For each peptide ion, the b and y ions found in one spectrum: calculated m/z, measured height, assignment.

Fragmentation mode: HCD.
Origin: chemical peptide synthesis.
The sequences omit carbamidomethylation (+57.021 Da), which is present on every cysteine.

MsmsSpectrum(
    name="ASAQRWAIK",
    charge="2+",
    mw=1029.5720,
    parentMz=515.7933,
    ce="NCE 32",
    x=[147.113,159.076,260.197,331.234,350.680,386.198,401.240,436.759,442.741,480.275,514.273,517.313,673.414,700.353,771.390,801.473,872.510,884.474,959.542],
    rel=[689,150,240,60,80,150,40,180,20,360,160,70,100,190,999,120,240,709,80],
    label=["y1","b2","y2","y3","b6++","b7++","y6++","y7++","b8++","y8++","b5","y4","y5","b6","b7","y6","y7","b8","y8"]
)

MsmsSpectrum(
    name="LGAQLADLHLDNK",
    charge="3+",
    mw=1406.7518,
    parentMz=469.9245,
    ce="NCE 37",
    x=[147.113,171.113,242.150,261.156,313.666,370.208,376.183,427.722,463.241,483.293,489.267,519.783,619.330,626.326,669.357,739.410,854.437,925.474,1038.558],
    rel=[270,979,260,999,220,280,370,80,150,20,549,60,20,569,30,370,360,579,310],
    label=["y1","b2","b3","y2","y5++","b4","y3","y7++","y8++","b5","y4","y9++","y11++","y5","b7","y6","y7","y8","y9"]
)

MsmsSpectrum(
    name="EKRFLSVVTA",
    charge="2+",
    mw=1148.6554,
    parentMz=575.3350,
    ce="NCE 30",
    x=[191.103,290.171,381.219,414.246,430.753,480.287,530.811,561.314,674.398,761.430,860.499,892.525,959.567],
    rel=[999,110,20,40,330,500,270,10,90,60,589,30,779],
    label=["y2","y3","b6++","b3","b7++","b8++","b9++","b4","b5","b6","b7","y8","b8"]
)

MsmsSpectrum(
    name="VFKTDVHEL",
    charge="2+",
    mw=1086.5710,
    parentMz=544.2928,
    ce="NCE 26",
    x=[132.102,247.144,261.145,375.239,398.203,414.224,421.224,476.287,478.745,494.759,497.272,591.314,612.299,690.382,713.346,827.441,841.441,988.510],
    rel=[20,290,50,40,230,200,759,60,659,719,280,190,110,80,729,220,999,230],
    label=["y1","b2","y2","b3","y3","b7++","y7++","b4","b8++","y8++","y4","b5","y5","b6","y6","b7","y7","y8"]
)

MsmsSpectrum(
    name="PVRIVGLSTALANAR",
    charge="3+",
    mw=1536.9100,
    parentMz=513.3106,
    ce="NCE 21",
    x=[175.119,197.128,246.156,272.664,283.195,308.182,311.705,353.230,358.706,360.199,368.247,402.222,411.763,431.236,462.287,466.314,497.806,544.320,554.348,565.382,589.866,615.357,622.404,671.402,716.405,735.488,803.437,822.520,923.567,973.543,994.604],
    rel=[10,10,20,100,30,80,20,20,130,210,120,80,170,889,230,20,500,999,210,50,70,500,90,30,180,290,120,160,80,10,170],
    label=["y1","b2","y2","y5++","b5++","y6++","b6++","b3","y7++","y3","b7++","y8++","b8++","y4","b9++","b4","b10++","y5","b11++","b5","b12++","y6","b6","y13++","y7","b7","y8","b8","b9","y10","b10"]
)

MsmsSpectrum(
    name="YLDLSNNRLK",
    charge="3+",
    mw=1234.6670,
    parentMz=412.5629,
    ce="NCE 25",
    x=[147.113,260.197,277.155,322.696,366.212,392.182,422.754,480.267,530.341,536.809,644.384,731.416,844.500,959.527],
    rel=[40,10,70,10,150,20,270,999,30,529,60,200,20,20],
    label=["y1","y2","b2","y5++","y6++","b3","y7++","y8++","y4","y9++","y5","y6","y7","y8"]
)

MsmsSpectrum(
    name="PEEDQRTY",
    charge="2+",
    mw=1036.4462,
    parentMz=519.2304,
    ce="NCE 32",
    x=[182.081,227.103,283.129,356.145,378.170,428.693,439.230,471.172,567.289,682.315,811.358,940.401],
    rel=[130,410,20,60,40,30,50,110,739,240,829,999],
    label=["y1","b2","y2","b3","b6++","b7++","y3","b4","y4","y5","y6","y7"]
)

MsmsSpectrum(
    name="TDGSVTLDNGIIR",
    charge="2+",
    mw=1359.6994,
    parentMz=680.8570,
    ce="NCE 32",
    x=[175.119,217.082,274.103,288.203,361.135,458.309,460.204,561.251,572.352,687.378,800.462,901.510,1000.579,1087.611,1144.632,1259.659],
    rel=[70,190,110,40,120,50,30,10,270,340,350,999,240,70,160,10],
    label=["y1","b2","b3","y2","b4","y4","b5","b6","y5","y6","y7","y8","y9","y10","y11","y12"]
)

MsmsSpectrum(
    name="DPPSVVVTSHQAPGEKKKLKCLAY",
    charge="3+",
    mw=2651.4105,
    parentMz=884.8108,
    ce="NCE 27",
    x=[213.087,310.140,397.172,496.240,595.309,694.377,717.911,753.429,879.463,885.988,929.504,980.028,1029.562,1079.096,1128.630,1172.146,1220.673],
    rel=[421,145,66,118,158,53,145,79,158,66,118,368,355,526,131,263,999],
    label=["b2","b3","b4","b5","b6","b7","y12++","y13++","b17++","y15++","y16++","y17++","y18++","y19++","y20++","y21++","y22++"]
)

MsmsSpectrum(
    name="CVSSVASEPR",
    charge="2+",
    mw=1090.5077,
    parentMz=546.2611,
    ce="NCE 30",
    x=[175.119,260.106,272.172,347.138,401.214,434.170,488.246,559.283,658.352,745.384,832.416,931.484],
    rel=[30,230,190,90,20,20,100,310,110,180,999,30],
    label=["y1","b2","y2","b3","y3","b4","y4","y5","y6","y7","y8","y9"]
)